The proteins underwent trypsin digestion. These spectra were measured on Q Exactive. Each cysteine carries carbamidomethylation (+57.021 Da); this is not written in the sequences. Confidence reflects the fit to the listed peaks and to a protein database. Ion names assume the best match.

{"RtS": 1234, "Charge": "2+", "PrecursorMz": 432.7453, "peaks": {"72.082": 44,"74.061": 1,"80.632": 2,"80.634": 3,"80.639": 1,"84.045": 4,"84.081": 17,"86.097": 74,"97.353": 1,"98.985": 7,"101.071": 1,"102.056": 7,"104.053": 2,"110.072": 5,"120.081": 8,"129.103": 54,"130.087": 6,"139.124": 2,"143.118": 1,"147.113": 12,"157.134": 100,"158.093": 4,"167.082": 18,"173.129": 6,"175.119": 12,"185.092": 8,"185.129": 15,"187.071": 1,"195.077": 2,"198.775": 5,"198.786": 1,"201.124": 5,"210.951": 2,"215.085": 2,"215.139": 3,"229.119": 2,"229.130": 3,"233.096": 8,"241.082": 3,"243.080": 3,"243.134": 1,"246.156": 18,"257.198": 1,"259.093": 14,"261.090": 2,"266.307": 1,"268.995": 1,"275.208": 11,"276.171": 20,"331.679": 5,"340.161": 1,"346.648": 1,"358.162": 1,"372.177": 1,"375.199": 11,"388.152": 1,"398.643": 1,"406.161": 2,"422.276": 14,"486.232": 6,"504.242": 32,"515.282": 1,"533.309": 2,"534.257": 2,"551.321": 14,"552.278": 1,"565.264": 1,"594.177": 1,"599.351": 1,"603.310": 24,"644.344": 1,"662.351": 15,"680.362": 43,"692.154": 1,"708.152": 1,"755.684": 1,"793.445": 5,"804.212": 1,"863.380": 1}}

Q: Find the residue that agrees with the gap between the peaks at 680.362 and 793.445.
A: The observed gap, 113.083, agrees with the residue mass of leucine or isoleucine (L/I), 113.084.

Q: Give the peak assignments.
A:
* 84.045 = immonium E-H2O
* 84.081 = immonium K-NH3
* 86.097 = immonium L/I
* 102.056 = immonium E
* 120.081 = immonium F
* 129.103 = y1-H2O
* 130.087 = y1-NH3
* 147.113 = y1
* 157.134 = a2
* 185.129 = b2
* 215.139 = int(IE-CO)
* 241.082 = int(EE-H2O)
* 243.134 = int(IE)
* 257.198 = y2-H2O
* 259.093 = int(EE)
* 275.208 = y2
* 276.171 = int(FK)
* 331.679 = y5-H2O++
* 372.177 = int(IEE)
* 388.152 = int(EEF-H2O)
* 406.161 = int(EEF)
* 422.276 = y3
* 533.309 = y4-H2O
* 534.257 = int(EEFK)
* 551.321 = y4
* 662.351 = y5-H2O
* 680.362 = y5
* 793.445 = y6

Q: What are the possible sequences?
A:
- AIEEFKK (almost certain, 99%)

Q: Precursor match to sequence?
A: Referenced to the computed m/z of 432.7449, the error is +0.9 ppm.

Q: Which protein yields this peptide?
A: Tetratricopeptide repeat protein (FUT82_09805, A0A0B7GSI5, Treponema phagedenis), residues 56 to 62.

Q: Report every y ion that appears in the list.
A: y1, y2, y3, y4, y5 and y6.